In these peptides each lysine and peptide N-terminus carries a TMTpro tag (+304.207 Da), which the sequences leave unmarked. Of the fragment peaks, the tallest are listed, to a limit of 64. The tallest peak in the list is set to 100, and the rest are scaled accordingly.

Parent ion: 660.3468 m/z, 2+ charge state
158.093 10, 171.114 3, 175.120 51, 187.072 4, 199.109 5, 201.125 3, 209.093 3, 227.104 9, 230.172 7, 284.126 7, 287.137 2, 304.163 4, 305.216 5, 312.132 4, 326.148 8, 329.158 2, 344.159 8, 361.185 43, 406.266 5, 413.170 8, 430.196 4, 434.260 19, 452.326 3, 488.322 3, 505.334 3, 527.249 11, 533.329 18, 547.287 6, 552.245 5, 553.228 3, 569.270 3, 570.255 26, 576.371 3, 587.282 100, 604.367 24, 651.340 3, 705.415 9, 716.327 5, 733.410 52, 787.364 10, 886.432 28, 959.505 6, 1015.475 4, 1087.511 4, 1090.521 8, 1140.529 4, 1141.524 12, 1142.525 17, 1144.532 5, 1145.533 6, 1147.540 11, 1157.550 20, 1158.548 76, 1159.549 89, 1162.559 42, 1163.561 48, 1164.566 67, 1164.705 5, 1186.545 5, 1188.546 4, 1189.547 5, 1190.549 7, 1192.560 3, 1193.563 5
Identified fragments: 175.120 [y1] | 304.163 [y2] | 361.185 [y3] | 587.282 [y5] | 716.327 [y6] | 787.364 [y7] | 886.432 [y8] | 434.260 [b1] | 533.329 [b2] | 604.367 [b3] | 733.410 [b4] | 959.505 [b6] | 158.093 [y1-NH3] | 287.137 [y2-NH3] | 344.159 [y3-NH3] | 569.270 [y5-H2O] | 570.255 [y5-NH3] | 406.266 [a1] | 505.334 [a2] | 576.371 [a3] | 705.415 [a4] | 651.340 [parent-H2O 2+] | 171.114 [internal VA] | 187.072 [internal EG] | 199.109 [internal EP-CO] | 209.093 [internal EP-H2O] | 227.104 [internal EP] | 284.126 [internal PEG] | 413.170 [internal EPEG] | 305.216 [intact tag]
Match: EVAEPEGER, 0.99
Mods: only the fixed ones
Molecular formula: C49[13C]7H91N13[15N]2O21
Theoretical neutral mass: 1318.6689 Da
Error: +7.6 ppm
Backbone bonds with an ion: 7 of 8
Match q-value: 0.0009
Source protein: SWI/SNF complex subunit SMARCC2 (Smarcc2, Q6PDG5)
Species: Mus musculus

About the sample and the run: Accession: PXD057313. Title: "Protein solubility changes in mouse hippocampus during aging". The material is from Mus musculus. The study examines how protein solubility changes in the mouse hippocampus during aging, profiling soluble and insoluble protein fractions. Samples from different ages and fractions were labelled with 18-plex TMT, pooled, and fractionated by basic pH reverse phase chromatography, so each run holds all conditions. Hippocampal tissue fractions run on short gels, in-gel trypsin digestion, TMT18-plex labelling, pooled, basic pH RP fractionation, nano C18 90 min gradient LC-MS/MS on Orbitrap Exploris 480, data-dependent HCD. Recorded for this sample: run type: fraction series; material: hippocampus; fraction: 8. The proteins were cleaved with trypsin. Acquisition details: instrument Orbitrap Exploris 480, fragmentation HCD.